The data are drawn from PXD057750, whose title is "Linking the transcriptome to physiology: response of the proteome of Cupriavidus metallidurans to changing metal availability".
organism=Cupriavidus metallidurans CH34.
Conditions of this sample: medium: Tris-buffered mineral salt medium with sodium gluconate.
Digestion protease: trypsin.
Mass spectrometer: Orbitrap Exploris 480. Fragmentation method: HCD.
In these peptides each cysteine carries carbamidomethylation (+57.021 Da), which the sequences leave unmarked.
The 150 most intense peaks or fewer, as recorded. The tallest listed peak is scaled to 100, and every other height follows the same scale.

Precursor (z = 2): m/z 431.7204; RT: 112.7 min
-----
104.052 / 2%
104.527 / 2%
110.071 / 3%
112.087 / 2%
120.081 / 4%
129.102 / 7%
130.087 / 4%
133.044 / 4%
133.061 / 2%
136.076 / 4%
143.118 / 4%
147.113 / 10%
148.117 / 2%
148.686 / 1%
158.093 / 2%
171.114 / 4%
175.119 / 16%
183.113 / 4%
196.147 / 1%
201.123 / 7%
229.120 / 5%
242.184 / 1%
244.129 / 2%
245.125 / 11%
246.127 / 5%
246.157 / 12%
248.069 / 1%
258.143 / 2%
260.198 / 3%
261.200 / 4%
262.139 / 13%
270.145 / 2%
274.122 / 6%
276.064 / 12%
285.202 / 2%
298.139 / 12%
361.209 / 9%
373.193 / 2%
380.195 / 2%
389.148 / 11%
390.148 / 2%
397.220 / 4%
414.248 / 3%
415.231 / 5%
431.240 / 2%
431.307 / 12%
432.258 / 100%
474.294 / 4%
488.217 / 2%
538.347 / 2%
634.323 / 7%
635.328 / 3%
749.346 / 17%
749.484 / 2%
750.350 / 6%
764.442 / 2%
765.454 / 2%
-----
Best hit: IDCLVDK - 0.99
Modifications: only the fixed ones | Formula: C36H63N9O13S | Monoisotopic mass: 861.4266 Da | Matched intensity: 31% | Backbone bonds with an ion: 6 of 6 | Protein: Ribosome hibernation promoting factor (rpoX, Q1LRN8) | Organism: Cupriavidus metallidurans | Neutral mass: 861.426 Da
Fragment matches: 129.102 = y1-H2O+, 130.087 = y1-NH3+, 133.044 = C(cam) immonium, 147.113 = y1+, 148.117 = y1+ M+1, 201.123 = a2+, 229.120 = b2+, 244.129 = y2-H2O+, 262.139 = y2+, 361.209 = y3+, 373.193 = internal CLV, 389.148 = b3+, 390.148 = b3+ M+1, 474.294 = y4+, 488.217 = internal DCLV, 634.323 = y5+, 635.328 = y5+ M+1, 749.346 = y6+, 750.350 = y6+ M+1